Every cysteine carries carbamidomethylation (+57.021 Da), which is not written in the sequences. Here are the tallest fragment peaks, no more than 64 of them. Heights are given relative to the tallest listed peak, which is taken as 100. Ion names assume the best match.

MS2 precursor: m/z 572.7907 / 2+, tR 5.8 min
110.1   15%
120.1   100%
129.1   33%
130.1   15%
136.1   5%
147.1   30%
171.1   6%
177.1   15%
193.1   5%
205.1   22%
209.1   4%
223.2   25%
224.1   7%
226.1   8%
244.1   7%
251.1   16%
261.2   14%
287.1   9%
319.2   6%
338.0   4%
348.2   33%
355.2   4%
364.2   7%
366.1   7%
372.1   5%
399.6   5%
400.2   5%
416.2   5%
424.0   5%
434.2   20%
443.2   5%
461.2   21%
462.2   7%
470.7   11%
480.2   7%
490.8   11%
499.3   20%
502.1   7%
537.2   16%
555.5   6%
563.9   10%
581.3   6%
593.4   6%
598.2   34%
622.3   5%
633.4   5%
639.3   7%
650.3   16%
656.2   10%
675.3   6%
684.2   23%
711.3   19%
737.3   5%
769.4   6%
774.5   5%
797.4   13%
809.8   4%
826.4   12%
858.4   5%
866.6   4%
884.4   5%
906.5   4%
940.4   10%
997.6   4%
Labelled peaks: {"imm H": 110.1, "y1-18": 129.1, "y1": 147.1, "a2": 177.1, "b2": 205.1, "y2-17": 244.1, "y2": 261.2, "b3": 319.2, "y3": 348.2, "b4-18": 416.2, "b4": 434.2, "y4": 461.2, "y4 13C": 462.2, "y8^2": 470.7, "y9^2": 499.3, "precursor-18^2": 563.9, "y5-17": 581.3, "y5": 598.2, "b6": 684.2, "y6": 711.3, "a7": 769.4, "b7": 797.4, "y7": 826.4, "b8": 884.4, "y8": 940.4, "y9": 997.6}
Shortlist: {"FGNDLHISNK": "firm, 99%"}
Modified residues: none; Backbone bonds with an ion: 9 of 9; Neutral mass: 1143.567 Da; Residues whose order the peaks leave open: none

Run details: For digestion, trypsin was used. The instrument in this experiment was Orbitrap Fusion Lumos. Fragment m/z values are accurate only to about 0.5.